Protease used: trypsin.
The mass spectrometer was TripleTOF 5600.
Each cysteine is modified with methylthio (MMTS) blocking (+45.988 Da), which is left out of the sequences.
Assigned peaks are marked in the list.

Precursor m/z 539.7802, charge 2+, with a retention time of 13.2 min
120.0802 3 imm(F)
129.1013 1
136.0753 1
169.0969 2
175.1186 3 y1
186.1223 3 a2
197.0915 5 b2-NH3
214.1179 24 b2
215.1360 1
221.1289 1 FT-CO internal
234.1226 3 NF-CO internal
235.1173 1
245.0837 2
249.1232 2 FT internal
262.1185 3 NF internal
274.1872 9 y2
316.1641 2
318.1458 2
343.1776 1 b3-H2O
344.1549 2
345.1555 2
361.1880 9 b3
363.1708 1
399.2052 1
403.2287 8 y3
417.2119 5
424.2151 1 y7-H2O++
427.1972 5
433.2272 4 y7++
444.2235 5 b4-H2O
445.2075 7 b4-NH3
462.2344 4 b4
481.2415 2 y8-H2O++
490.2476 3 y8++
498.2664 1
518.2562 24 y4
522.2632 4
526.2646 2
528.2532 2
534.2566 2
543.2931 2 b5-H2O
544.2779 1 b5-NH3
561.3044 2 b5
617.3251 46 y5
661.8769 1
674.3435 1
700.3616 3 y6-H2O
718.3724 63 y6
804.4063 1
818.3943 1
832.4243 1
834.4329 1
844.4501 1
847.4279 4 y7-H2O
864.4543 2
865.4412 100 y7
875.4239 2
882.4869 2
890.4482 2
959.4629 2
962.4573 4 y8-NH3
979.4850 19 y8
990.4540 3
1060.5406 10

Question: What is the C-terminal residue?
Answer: R = arginine.

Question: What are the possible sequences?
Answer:
  VNFTVDEVR [0.99]

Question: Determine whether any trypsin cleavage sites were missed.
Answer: No missed cleavages.